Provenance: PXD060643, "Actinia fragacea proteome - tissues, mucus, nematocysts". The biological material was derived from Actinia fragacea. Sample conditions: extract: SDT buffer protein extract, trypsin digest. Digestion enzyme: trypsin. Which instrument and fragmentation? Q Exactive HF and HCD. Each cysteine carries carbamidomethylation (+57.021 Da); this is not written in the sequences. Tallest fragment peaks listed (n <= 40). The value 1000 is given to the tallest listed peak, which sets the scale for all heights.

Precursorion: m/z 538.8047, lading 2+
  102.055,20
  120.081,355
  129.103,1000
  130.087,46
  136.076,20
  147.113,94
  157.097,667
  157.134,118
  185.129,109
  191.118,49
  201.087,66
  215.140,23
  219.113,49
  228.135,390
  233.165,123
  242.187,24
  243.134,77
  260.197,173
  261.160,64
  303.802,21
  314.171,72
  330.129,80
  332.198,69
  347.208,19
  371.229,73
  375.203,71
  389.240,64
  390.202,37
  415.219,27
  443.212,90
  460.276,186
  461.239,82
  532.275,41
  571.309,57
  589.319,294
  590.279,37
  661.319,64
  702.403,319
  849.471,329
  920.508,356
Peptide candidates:
1. (carb)-IAFLEAELK (high)
Calculated monoisotopic mass: 1075.5914 Da; Precursor error: +3.2 ppm; Bonds covered: 8 of 8; Source protein: Tropomyosin-2-like (LOC116287308, A0A6P8H2K8); Residues: 188-196; Stretches of unproven order: none
Peaks accounted for: a_1 129.10, b_1 157.10, b_2 228.14, y_8 920.51, immonium F 120.08, y_7 849.47, y_6 702.40, y_5 589.32, y_4 460.28, y_2 260.20, internal-FL-CO 233.17, y_1 147.11, internal-LEAE 443.21, internal-AFLE 461.24, internal-EAE 330.13, internal-LE 243.13, y_3-H2O 371.23, internal-LEA 314.17, b_3 375.20, internal-AFL 332.20, internal-EA 201.09, y_3 389.24, internal-FL 261.16, y_5-H2O 571.31, internal-AF 219.11, internal-AF-CO 191.12, y_1-NH3 130.09, internal-FLE 390.20, y_2-H2O 242.19, internal-LE-CO 215.14, immonium E 102.06, a_3 347.21